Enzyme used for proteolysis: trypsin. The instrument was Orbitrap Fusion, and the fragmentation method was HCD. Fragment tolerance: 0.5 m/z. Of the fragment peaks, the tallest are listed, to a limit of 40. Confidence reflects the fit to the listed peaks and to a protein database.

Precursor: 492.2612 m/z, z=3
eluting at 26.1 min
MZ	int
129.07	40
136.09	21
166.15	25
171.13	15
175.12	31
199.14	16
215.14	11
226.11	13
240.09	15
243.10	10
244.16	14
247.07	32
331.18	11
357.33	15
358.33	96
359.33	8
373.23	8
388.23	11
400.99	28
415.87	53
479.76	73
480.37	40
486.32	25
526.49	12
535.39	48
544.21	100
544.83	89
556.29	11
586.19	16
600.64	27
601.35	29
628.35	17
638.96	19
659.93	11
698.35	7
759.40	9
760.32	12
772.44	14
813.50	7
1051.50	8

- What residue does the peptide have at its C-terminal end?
  Arginine, written R.

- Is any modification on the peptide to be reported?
  Yes, the peptide bears cyclisation to pyroglutamate on the N-terminus.

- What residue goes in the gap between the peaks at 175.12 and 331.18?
  Difference 156.06, in line with arginine (R) (residue mass 156.10).

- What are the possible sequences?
  (pyro)-QYIEKDAALERR
Reliability: 99%

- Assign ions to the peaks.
  immonium Y	136.09
y2(2+)	166.15
y1	175.12
a2	247.07
y2	331.18
y6(2+)	358.33
b3	388.23
y10(3+)	400.99
y7(2+)	415.87
y8(2+)	479.76
precursor-H2O(3+)	486.32
y9-H2O(2+)	535.39
y9(2+)	544.21
y4-NH3	556.29
y10(2+)	600.64
b5-NH3	628.35
y6-NH3	698.35
b6	760.32